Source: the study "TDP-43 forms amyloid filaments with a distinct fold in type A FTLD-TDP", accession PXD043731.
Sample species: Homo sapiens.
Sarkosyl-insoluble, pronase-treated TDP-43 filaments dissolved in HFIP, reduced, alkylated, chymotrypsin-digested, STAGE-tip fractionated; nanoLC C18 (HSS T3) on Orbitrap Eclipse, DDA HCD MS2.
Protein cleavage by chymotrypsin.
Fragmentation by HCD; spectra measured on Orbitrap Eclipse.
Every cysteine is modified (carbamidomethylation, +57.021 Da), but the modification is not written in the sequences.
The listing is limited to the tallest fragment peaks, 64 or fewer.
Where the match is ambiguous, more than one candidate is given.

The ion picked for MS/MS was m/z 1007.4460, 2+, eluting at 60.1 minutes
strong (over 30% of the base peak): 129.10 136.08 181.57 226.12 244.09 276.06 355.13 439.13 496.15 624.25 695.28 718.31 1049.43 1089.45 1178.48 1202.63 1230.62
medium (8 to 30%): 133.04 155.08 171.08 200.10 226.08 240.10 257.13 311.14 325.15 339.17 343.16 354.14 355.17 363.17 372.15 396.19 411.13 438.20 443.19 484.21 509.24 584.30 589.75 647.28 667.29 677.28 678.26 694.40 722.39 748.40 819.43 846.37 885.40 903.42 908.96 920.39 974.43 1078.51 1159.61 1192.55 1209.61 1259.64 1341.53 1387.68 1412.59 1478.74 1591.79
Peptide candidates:
* CDYGKAPGAEEYAQQDVL - 99%
Molecular formula: C86H128N22O32S
Mass error: -0.6 ppm
Matched intensity: 45%
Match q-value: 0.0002
Neutral mass: 2012.877 Da
Peak assignments:
mz,ion
276.06,b2
439.13,b3
496.15,b4
624.25,b5
695.28,b6
920.39,b9
1049.43,b10
1178.48,b11
589.75,b11++
1341.53,b12
1412.59,b13
584.30,y5-H2O
677.28,b6-H2O
678.26,b6-NH3
133.04,a1
411.13,a3
667.29,a6
226.12,int. APG
343.16,int. QDV
363.17,int. YAQ
443.19,int. AQQD
484.21,int. PGAEE
136.08,Y immonium